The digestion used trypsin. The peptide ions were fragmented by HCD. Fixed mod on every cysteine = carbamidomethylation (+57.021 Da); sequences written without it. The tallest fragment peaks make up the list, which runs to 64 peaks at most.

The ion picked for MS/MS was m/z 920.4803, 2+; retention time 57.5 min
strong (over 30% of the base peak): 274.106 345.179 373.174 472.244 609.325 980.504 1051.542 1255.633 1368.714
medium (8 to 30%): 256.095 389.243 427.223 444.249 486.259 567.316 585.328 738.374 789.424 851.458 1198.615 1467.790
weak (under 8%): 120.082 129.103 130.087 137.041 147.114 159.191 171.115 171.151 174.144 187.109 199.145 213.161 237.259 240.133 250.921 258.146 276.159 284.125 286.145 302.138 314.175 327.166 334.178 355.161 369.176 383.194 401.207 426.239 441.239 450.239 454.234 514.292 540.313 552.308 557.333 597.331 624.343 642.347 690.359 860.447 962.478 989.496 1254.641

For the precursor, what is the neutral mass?
That works out to 1838.946 Da: (m/z − 1.00728) × 2.

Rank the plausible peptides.
ASDVVLGFAELEGYLQ[+0.9840]K (0.99)

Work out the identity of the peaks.
120.082 imm(F) | 129.103 y1-H2O | 130.087 y1-NH3 | 147.114 y1 | 171.115 internal-LG | 171.151 internal-VV-CO | 199.145 internal-VV | 213.161 internal-VL | 256.095 b3-H2O | 258.146 y2-H2O | 274.106 b3 | 276.159 y2 | 284.125 internal-SDV-H2O | 302.138 internal-SDV | 314.175 internal-DVV | 334.178 internal-GYL | 345.179 a4 | 355.161 b4-H2O | 373.174 b4 | 389.243 y3 | 401.207 internal-SDVV | 444.249 a5 | 454.234 b5-H2O | 472.244 b5 | 552.308 y4 | 557.333 a6 | 567.316 b6-H2O | 585.328 b6 | 609.325 y5 | 624.343 b7-H2O | 642.347 b7 | 738.374 y6 | 789.424 b8 | 851.458 y7 | 860.447 b9 | 962.478 y8-H2O | 980.504 y8 | 989.496 b10 | 1051.542 y9 | 1198.615 y10 | 1255.633 y11 | 1368.714 y12 | 1467.790 y13